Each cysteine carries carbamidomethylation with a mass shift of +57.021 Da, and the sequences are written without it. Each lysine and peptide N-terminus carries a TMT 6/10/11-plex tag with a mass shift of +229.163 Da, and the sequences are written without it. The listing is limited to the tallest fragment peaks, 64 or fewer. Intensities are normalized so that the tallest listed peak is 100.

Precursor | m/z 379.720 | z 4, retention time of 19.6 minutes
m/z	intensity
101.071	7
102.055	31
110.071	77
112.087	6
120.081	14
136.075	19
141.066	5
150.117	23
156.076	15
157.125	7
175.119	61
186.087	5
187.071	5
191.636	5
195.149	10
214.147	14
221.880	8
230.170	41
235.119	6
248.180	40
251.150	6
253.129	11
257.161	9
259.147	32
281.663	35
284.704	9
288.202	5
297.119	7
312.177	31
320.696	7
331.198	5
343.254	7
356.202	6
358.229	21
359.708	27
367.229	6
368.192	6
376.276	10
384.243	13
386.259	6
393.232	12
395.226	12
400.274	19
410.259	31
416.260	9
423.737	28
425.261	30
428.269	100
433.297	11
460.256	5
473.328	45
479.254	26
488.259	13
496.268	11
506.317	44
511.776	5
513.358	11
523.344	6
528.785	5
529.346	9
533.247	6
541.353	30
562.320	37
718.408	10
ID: PTIEGAGVHLHR
ID confidence: 99%
Intensity explained: 58% | Bonds covered: 10 of 11 | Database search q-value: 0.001
Ion assignments:
m/z 175.12: y1
m/z 312.18: y2
m/z 425.26: y3
m/z 562.32: y4
m/z 281.66: y4²⁺
m/z 331.20: y5²⁺
m/z 718.41: y6
m/z 359.71: y6²⁺
m/z 395.23: y7²⁺
m/z 423.74: y8²⁺
m/z 488.26: y9²⁺
m/z 428.27: b2
m/z 541.35: b3
m/z 479.25: y9-H2O²⁺
m/z 410.26: b2-H2O
m/z 523.34: b3-H2O
m/z 400.27: a2
m/z 513.36: a3
m/z 186.09: int(GAG)
m/z 187.07: int(EG)
m/z 251.15: int(HL)
m/z 102.06: imm E
m/z 110.07: imm H
m/z 112.09: imm R-NH3
m/z 230.17: cleaved tag

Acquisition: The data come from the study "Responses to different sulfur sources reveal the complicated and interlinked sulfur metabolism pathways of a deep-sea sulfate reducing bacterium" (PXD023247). Species sampled: Oceanidesulfovibrio marinus. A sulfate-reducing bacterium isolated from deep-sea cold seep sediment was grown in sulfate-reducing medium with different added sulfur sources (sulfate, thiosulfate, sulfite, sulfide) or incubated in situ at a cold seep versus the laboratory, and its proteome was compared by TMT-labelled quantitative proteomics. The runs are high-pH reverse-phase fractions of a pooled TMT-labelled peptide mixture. Cells lysed by sonication in 8 M urea; reduced, alkylated, trypsin digested; TMT labelled, pooled; high-pH reverse-phase fractionation; nanoLC-MS/MS on Q Exactive Plus, NSI positive mode, data-dependent acquisition. Conditions of this sample: run type: fraction series; strain: CS1; material: cells. Digestion protease: trypsin. Fragmentation was carried out by HCD, with Q Exactive Plus as the instrument.